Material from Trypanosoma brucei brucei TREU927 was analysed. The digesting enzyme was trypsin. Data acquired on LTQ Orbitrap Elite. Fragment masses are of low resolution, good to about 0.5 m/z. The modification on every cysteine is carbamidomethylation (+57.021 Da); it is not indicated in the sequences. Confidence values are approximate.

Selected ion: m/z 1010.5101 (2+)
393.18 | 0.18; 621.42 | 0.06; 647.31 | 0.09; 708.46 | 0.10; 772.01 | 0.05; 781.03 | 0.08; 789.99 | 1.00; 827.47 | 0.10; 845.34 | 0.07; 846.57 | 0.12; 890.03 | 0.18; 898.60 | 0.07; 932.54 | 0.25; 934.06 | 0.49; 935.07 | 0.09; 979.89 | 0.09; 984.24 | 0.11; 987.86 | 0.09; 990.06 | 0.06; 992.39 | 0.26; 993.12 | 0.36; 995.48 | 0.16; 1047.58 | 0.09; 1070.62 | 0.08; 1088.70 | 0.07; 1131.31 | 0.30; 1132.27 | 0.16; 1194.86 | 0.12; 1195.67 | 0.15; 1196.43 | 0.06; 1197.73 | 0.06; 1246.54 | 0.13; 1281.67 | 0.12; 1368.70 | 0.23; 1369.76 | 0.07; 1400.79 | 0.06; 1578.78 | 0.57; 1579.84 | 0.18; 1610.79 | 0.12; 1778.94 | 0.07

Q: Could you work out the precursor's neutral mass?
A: 2019.006 Da, the result of (m/z minus 1.00728) times 2.

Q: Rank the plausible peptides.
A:
1) QLSIPLSSFDSHSLDFAR, probability 0.99

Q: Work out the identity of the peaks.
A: y3 393.18, y5 621.42, y6 708.46, y14-H2O++ 781.03, y14++ 789.99, y7-H2O 827.47, y7 845.34, y15++ 846.57, y16++ 890.03, y8 932.54, y9 1047.58, b10-H2O 1070.62, b10 1088.70, y11 1281.67, y12 1368.70, y12 M+1 1369.76, y14 1578.78, y14 M+1 1579.84, b15-NH3 1610.79, y16 1778.94

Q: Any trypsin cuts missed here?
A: None.